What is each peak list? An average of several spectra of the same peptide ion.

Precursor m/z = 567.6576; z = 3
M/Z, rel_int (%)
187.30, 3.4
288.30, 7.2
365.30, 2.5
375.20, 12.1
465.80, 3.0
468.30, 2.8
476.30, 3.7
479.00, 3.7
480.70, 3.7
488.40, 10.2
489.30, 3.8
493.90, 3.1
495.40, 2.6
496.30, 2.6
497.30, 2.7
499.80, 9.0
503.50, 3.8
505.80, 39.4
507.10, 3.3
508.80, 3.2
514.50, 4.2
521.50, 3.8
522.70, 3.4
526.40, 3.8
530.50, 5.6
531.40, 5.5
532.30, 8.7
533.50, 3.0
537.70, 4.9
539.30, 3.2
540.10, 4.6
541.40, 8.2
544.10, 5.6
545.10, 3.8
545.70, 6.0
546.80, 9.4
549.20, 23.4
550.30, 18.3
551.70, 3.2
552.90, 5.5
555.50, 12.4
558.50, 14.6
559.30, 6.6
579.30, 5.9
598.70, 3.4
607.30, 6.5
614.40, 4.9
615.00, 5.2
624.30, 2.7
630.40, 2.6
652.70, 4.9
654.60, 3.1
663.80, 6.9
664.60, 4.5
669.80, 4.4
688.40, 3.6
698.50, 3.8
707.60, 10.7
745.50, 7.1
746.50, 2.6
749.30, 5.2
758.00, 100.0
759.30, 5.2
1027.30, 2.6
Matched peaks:
288.30  y2
375.20  y3
488.40  y4
489.30  y4 M+1
541.40  y5-18
579.30  y11(2+)
688.40  y6
707.60  b14(2+)
745.50  y7
746.50  y7 M+1
758.00  y14(2+)
Top candidate: SVPLFPTTLGEALSLR (near certain)
Modified residues: none | Protein match: Protein sts5 (sts5, O74454) | Protein positions: 677-692 | Organism: Schizosaccharomyces pombe

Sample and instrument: The sample was obtained from Schizosaccharomyces pombe. Fragment ions were generated by CID. Fragment m/z values are accurate only to about 0.5.